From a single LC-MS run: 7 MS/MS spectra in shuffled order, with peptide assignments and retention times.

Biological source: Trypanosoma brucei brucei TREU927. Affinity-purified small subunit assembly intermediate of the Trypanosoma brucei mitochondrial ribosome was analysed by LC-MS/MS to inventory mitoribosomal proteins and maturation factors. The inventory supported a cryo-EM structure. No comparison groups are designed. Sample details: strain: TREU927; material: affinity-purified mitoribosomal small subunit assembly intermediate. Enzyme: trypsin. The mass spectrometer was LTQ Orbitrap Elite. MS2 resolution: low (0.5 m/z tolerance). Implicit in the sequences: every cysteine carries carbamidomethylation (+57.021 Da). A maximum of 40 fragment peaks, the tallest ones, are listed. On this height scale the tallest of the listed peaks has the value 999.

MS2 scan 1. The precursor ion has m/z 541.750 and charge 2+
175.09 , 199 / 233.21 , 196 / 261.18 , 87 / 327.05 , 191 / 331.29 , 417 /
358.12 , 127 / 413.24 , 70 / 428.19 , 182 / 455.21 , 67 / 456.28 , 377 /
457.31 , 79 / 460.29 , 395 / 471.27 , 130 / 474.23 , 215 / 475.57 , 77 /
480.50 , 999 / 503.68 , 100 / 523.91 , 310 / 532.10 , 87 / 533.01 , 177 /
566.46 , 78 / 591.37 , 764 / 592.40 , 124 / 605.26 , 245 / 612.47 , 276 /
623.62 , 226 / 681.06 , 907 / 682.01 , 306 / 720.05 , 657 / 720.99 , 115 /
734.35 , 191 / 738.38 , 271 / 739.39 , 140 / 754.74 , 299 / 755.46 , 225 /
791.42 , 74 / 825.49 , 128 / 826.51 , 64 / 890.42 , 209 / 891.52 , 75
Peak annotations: y1 (175.09), y3 (331.29), y7++ (413.24), y4 (460.29), b5-H2O (474.23), precursor-H2O++ (533.01), y5 (591.37), y5 isotope (592.40), b6-H2O (605.26), b7-H2O (734.35), y6 (738.38), y6 isotope (739.39), b8-H2O (791.42), y7 (825.49), y7 isotope (826.51), b9-H2O (890.42), b9-H2O isotope (891.52)
Best match: EGASFMEGVR [very strong, 99%]
Recorded at 23.3 min

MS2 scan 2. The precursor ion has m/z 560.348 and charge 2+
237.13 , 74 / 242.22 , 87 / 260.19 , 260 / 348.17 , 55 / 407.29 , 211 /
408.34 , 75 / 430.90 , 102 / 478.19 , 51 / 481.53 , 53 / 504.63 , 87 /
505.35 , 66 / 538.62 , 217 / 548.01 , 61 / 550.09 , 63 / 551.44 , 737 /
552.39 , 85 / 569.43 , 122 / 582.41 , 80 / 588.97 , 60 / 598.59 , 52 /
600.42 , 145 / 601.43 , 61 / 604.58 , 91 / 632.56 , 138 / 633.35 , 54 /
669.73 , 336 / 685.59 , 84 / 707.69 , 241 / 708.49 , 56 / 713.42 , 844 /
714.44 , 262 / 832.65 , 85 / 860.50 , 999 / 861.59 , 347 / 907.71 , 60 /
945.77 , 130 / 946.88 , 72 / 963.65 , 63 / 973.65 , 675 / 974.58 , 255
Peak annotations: a2 or y2-H2O (242.22), y2 (260.19), y3 (407.29), y3 isotope (408.34), b8++ (430.90), precursor-H2O++ (551.44), b6-H2O (582.41), b6 (600.42), b6 isotope (601.43), b7 (713.42), b7 isotope (714.44), b8 (860.50), b8 isotope (861.59), y9 (963.65), b9 (973.65), b9 isotope (974.58)
Best match: RLTAGTIFIK [very strong, 99%]
Recorded at 22.6 min

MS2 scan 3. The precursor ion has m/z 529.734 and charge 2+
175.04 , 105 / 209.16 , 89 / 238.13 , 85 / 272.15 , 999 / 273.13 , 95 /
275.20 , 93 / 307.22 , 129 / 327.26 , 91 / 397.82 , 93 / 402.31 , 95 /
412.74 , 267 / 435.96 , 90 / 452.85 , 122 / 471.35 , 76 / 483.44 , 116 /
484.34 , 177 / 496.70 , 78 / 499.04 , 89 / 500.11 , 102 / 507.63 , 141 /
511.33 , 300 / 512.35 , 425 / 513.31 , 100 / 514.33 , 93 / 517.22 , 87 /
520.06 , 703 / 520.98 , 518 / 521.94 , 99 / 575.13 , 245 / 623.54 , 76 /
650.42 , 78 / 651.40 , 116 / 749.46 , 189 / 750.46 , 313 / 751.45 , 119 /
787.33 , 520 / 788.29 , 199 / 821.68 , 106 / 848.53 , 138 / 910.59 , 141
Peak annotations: y1 (175.04), y2 (272.15), y6++ (397.82), y4 (484.34), b4 (575.13), b6 (787.33), b6 isotope (788.29)
Best match: YTYM(+15.99)PDPR [strong, 95%]
Recorded at 11.7 min

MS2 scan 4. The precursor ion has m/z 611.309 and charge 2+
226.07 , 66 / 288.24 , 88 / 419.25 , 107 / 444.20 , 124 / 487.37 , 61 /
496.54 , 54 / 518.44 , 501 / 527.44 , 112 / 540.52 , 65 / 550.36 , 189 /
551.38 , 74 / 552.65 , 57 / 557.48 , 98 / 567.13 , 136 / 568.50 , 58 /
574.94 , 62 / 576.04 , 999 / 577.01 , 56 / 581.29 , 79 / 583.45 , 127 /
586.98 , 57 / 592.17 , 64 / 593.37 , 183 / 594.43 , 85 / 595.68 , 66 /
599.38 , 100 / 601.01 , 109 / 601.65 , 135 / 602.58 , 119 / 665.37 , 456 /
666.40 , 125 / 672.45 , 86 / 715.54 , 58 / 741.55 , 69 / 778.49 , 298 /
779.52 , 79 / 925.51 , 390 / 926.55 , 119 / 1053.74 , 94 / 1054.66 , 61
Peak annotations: y2 (288.24), y3 (419.25), b4 (444.20), y8-H2O++ (518.44), y8++ (527.44), y4 (550.36), y4 isotope (551.38), b5 (557.48), y9++ (576.04), y5 (665.37), y5 isotope (666.40), b6 (672.45), y6 (778.49), y6 isotope (779.52), y7 (925.51), y7 isotope (926.55), y8 (1053.74), y8 isotope (1054.66)
Best match: APQFLDMMLR [very strong, 99%]
Recorded at 59.8 min

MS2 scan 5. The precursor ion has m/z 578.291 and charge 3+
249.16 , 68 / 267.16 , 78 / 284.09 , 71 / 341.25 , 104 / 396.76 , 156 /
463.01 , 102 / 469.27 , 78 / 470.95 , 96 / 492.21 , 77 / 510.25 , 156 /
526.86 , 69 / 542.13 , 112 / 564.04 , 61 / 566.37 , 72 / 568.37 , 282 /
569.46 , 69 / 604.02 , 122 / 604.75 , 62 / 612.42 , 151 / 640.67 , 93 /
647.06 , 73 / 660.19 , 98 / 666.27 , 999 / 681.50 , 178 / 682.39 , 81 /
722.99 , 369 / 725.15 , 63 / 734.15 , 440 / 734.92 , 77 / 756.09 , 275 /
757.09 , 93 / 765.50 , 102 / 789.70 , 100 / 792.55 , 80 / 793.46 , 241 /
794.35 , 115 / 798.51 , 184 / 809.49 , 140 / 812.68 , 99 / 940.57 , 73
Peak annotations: b2-H2O (249.16), b2 (267.16), y3 (341.25), b8++ (463.01), y4 (469.27), y8++ (470.95), b5-H2O (492.21), b5 (510.25), b9++ (526.86), y9++ (564.04), y5 (568.37), y5 isotope (569.46), y10++ (612.42), y6 (681.50), y6 isotope (682.39), y13-H2O++ (725.15), y13++ (734.15), b13++ (765.50), b7 (793.46), b7 isotope (794.35), y14++ (798.51), y7 (809.49), y8 (940.57)
Best match: HEAATPWMQLVQHGK [very strong, 99%]
Recorded at 29.3 min

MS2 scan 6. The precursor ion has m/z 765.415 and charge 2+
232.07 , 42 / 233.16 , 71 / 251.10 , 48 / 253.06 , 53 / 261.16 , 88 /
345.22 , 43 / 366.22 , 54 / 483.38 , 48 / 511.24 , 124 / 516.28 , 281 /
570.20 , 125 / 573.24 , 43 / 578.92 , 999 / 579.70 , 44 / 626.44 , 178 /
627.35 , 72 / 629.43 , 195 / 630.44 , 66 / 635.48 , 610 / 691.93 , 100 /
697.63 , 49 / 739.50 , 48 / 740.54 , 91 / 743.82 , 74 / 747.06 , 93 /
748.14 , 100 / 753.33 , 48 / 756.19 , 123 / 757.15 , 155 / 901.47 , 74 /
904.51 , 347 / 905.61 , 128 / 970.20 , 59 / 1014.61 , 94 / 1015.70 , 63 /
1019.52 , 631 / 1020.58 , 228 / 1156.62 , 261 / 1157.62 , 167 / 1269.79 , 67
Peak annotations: y2 (232.07), a2 (233.16), b2 (261.16), y3 (345.22), a4 (483.38), b4 (511.24), y5 (516.28), y10++ (578.92), b5 (626.44), b5 isotope (627.35), y6 (629.43), y6 isotope (630.44), y11++ (635.48), y12++ (691.93), y7-H2O (739.50), precursor-H2O++ (756.19), b7 (901.47), y8 (904.51), y8 isotope (905.61), b8 (1014.61), b8 isotope (1015.70), y9 (1019.52), y9 isotope (1020.58), y10 (1156.62), y10 isotope (1157.62), y11 (1269.79)
Best match: FLIHDFQLGNLGR [very strong, 99%]
Recorded at 50.9 min

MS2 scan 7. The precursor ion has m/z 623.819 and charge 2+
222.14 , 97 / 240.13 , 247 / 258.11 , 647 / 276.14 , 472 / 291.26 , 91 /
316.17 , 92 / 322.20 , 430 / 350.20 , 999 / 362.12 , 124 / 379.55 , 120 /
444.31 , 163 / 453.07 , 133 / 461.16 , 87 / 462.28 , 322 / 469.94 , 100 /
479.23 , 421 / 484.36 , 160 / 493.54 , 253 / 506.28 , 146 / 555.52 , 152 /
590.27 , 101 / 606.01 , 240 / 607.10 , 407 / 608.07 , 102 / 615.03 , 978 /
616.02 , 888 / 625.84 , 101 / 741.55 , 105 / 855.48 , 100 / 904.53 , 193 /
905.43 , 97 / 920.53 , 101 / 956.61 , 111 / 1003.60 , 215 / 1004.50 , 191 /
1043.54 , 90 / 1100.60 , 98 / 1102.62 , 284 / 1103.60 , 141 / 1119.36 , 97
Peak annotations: y3 (291.26), b8++ (479.23), b4 (484.36), y5 (506.28), b5 (555.52), precursor-H2O++ (615.03), b6 (741.55), b7 (855.48), b8 (956.61), b9 (1043.54), b10 (1100.60)
Best match: RQAQAWNTSGK [very strong, 99%]
Recorded at 1.7 min